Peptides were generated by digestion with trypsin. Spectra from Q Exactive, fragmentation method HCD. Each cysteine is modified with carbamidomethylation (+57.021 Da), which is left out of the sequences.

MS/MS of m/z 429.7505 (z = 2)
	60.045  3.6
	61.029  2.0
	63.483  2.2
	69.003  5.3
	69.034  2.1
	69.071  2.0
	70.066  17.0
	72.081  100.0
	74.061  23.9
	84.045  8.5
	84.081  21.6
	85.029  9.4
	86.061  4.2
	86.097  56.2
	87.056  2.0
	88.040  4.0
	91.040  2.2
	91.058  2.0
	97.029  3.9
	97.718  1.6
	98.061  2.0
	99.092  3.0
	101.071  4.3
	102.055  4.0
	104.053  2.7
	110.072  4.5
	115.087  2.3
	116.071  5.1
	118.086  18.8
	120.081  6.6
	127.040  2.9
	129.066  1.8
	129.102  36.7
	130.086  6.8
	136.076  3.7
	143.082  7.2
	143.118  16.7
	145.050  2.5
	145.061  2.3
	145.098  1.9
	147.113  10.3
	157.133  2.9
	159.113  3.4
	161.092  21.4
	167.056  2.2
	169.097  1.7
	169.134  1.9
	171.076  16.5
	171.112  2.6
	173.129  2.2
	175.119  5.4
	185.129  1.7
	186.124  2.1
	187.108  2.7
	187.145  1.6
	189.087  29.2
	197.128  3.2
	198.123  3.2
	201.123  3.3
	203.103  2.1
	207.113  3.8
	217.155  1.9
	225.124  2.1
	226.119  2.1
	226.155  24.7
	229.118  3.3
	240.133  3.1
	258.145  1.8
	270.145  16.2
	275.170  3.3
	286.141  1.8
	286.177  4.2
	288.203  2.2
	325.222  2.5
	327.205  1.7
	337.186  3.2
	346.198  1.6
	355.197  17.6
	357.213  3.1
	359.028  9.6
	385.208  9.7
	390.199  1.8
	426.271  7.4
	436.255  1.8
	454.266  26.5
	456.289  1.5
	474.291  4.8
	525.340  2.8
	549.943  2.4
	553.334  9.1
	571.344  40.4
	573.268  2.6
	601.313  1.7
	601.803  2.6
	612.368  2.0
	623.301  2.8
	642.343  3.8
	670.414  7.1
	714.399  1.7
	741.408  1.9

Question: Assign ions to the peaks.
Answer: 118.086 = y1 +V | 217.155 = y2 +V | 346.198 = y3 +E | 474.291 = y4 +K | 571.344 = y5 +P | 286.177 = y5(2+) | 670.414 = y6 +V | 189.087 = b2 +TS | 385.208 = b4 +VP | 642.343 = b6 +KE | 741.408 = b7 +V | 553.334 = y5-18 | 171.076 = b2-18 | 270.145 = b3-18 | 74.061 = a1 | 161.092 = a2 | 357.213 = a4 | 159.113 = int SV-28 | 169.097 = int SV-18 | 169.134 = int VP-28 | 187.108 = int SV | 197.128 = int VP | 201.123 = int EV-28 | 226.155 = int PK | 229.118 = int EV | 240.133 = int KE-18 | 258.145 = int KE | 325.222 = int VPK | 337.186 = int PKE-18 | 355.197 = int PKE | 454.266 = int VPKE | 60.045 = imm(S) | 70.066 = imm(P) | 72.081 = imm(V) | 84.045 = imm(E-18) | 84.081 = imm(K-17) | 102.055 = imm(E)

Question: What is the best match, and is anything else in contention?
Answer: TSVPKEVV
Estimated confidence: 0.99
Next best: none close

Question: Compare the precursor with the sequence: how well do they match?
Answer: +0.7 ppm, based on a calculated m/z of 429.7502.

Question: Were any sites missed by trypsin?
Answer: 1; cleavage was missed after K5.